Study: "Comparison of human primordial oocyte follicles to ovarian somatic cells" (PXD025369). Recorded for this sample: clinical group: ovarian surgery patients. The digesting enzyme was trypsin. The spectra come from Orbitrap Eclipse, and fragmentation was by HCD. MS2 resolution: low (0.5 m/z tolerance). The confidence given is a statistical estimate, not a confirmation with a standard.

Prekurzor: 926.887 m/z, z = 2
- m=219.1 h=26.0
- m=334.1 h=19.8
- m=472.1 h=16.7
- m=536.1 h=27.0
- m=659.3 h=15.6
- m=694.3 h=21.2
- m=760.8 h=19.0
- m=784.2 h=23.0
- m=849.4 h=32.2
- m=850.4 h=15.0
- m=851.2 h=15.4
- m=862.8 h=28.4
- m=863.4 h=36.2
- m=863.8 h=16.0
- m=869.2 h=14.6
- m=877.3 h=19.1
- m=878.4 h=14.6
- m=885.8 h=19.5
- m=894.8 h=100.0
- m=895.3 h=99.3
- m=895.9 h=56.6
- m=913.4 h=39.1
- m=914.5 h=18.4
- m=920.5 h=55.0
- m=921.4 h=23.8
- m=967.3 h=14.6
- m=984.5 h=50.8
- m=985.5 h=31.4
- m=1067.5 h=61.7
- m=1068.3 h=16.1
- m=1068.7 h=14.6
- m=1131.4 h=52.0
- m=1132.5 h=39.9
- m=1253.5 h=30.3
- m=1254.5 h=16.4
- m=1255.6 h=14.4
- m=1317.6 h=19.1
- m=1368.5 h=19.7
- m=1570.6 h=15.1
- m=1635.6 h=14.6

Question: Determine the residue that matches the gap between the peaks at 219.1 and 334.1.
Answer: Delta = 115.0; match: aspartate (D) (residue mass 115.0).

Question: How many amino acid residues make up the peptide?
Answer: It has 15 residues.

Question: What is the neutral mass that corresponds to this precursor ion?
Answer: 1851.759 Da; that is (m/z − 1.00728) times 2.

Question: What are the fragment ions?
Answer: y6 784.2; y7 913.4; y8 984.5; y9 1131.4; y10 1317.6; y10^2+ 659.3; b2 219.1; b3 334.1; b5 536.1; b7 869.2; b7-H2O 851.2; a6 694.3; y7 13C 914.5; y8 13C 985.5; y9 13C 1132.5

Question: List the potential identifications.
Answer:
#1 AM(ox)DSDWFAENYM(ox)GRK (near certain)

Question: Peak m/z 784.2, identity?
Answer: The signal at m/z 784.2 corresponds to y6, namely the last 6 residues (NYMGRK), charge 1+.

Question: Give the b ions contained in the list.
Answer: b2, b3, b5 and b7.

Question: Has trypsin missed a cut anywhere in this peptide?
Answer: n = 1; after R14.

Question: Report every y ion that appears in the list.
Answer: y6, y7, y8, y9 and y10.